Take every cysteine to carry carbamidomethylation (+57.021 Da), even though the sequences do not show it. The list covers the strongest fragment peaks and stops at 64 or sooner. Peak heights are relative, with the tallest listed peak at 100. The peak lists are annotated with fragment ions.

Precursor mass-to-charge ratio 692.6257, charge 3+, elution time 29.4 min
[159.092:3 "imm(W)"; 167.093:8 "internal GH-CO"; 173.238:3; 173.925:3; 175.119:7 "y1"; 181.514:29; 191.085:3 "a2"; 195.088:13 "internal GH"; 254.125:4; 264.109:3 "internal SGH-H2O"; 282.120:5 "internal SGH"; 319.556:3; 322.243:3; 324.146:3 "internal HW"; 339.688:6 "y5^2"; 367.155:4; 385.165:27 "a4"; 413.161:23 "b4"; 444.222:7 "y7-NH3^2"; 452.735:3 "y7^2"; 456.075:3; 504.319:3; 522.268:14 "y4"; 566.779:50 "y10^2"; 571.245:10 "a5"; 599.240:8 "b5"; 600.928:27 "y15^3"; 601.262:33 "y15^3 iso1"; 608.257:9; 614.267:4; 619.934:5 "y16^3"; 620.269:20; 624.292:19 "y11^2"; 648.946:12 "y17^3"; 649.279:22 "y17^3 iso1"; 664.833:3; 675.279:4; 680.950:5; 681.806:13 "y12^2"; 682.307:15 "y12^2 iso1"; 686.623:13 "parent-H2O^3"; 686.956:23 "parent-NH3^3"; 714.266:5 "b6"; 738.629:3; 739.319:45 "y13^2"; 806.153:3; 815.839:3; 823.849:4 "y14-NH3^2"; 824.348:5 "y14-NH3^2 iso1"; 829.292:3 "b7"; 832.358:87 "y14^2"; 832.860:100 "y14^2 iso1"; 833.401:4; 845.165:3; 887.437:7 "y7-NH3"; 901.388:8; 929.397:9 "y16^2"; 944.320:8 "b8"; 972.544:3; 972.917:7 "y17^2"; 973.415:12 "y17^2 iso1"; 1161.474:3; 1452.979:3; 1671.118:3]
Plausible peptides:
1. MSGHWDDDGGNPERPYSR	firm, 99%
Mods: none; Calculated monoisotopic mass: 2074.8552 Da; Intensity explained: 83%; Bonds covered: 12 of 17; Neutral mass: 2074.855 Da

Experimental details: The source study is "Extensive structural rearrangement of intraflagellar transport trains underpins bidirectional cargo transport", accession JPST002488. The origin of the sample is Chlamydomonas reinhardtii. Sample conditions: strain: CC-4422 (dhc1b-3, mt+); genotype: dhc1b-3 temperature-sensitive dynein-2 heavy chain mutant; material: cilia; treatment: 34 °C for 10 hours, in situ DSSO cross-linking; medium: Tris-acetate-phosphate (TAP); extract: DSSO cross-linked peptides, size exclusion chromatography fraction; fraction: SEC B12. Digestion: trypsin. The instrument was Orbitrap Eclipse.